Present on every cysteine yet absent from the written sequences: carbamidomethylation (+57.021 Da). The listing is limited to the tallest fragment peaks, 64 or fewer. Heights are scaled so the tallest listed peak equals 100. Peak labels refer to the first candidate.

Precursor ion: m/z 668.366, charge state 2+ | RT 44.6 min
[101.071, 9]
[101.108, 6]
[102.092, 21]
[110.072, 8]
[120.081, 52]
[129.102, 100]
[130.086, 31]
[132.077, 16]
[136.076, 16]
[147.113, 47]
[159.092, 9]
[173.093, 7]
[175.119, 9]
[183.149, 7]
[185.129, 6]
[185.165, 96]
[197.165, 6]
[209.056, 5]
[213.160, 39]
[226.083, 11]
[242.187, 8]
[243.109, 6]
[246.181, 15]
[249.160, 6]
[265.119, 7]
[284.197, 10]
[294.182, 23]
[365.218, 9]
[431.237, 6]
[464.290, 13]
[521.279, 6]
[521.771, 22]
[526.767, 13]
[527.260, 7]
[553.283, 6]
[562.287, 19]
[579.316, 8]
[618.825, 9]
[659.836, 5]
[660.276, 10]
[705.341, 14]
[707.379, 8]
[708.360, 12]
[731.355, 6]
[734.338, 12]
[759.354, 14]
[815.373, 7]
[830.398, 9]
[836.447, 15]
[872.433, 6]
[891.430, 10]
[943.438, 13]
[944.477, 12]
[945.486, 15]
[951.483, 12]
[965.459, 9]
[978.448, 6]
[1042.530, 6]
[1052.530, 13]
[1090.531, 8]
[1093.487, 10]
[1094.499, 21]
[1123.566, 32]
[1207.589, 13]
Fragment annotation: {"y1-H2O": 129.102, "a2": 185.165, "imm. F": 120.081, "y1": 147.113, "b2": 213.160, "y10": 1123.566, "y1-NH3": 130.086, "y2": 294.182, "b10^2": 521.771, "y10^2": 562.287, "y7": 836.447, "y4": 464.290, "y9^2": 526.767, "y9": 1052.530, "y8": 951.483, "y6": 708.360, "b3": 284.197, "y11^2": 618.825, "y3": 365.218, "y5": 579.316, "internal-AT": 173.093, "y10-H2O^2": 553.283, "internal-IA": 185.129, "b10": 1042.530, "b8": 872.433, "imm. K": 101.108, "p-NH3^2": 659.836}
Candidate: VIATDKEDVAFK
Certainty: 90%
PTMs: none
Chemical formula: C60H98N14O20
Bonds covered: 11 of 11
Source protein: Malate dehydrogenase, cytoplasmic (MDH1, P40925)
Residues: 68-79
Organism: Homo sapiens
Precursor neutral mass: 1334.717 Da

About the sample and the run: The biological material was derived from Homo sapiens. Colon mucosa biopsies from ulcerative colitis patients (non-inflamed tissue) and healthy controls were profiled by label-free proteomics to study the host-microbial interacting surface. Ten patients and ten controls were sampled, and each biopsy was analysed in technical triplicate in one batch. For these spectra the fragmentation method was HCD.